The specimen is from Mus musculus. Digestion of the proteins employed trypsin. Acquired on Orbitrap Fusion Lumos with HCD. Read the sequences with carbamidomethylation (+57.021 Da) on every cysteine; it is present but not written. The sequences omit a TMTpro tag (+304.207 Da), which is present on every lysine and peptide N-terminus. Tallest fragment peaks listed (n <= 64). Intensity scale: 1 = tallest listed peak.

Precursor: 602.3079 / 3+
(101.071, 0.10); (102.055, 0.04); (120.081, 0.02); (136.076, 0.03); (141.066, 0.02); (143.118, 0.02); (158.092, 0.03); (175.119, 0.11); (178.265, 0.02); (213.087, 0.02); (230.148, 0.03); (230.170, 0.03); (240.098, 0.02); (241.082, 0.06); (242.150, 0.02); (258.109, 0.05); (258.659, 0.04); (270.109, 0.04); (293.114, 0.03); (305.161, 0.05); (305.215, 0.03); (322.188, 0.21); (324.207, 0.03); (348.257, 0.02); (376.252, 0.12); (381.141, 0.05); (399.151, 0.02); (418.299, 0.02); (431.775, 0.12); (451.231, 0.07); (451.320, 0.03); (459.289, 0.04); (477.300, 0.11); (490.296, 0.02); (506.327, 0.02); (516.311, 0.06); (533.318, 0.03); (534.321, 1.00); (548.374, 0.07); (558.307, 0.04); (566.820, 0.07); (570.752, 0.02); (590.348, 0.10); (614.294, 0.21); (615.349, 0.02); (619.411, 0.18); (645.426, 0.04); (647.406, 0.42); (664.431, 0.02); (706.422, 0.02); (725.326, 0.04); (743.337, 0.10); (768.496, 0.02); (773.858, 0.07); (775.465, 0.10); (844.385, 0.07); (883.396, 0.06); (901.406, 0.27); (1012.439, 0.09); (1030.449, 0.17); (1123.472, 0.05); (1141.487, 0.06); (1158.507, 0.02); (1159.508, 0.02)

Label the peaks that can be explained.
y1+ (175.119), y2+ (322.188), y3+ (451.231), y4+ (614.294), y5+ (743.337), y6+ (844.385), y7+ (901.406), y8+ (1030.449), y9+ (1158.507), b1+ (376.252), b2+ (477.300), b3+ (534.321), b4+ (647.406), b5+ (775.465), y1-NH3+ (158.092), y2-NH3+ (305.161), y5-H2O+ (725.326), y7-H2O+ (883.396), y8-H2O+ (1012.439), y9-NH3+ (1141.487), y9-H2O++ (570.752), b2-H2O+ (459.289), b3-H2O+ (516.311), a1+ (348.257), a3+ (506.327), a4+ (619.411), internal QE-H2O (240.098), internal LQ (242.150), internal QE (258.109), internal EY (293.114), immonium Q (101.071), immonium E (102.055), immonium F (120.081), immonium Y (136.076), whole tag (305.215), y9+ iso1 (1159.508)

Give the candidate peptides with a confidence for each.
ATGLQEGTEYEFR (99%)

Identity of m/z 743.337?
The annotation at m/z 743.337 is y5+, which stands for the last 5 residues (EYEFR), charge 1+.

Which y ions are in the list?
y1, y2, y3, y4, y5, y6, y7, y8 and y9.

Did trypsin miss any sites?
It has none.

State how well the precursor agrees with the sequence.
The mass error is +3.0 ppm, as the calculated m/z is 602.3061.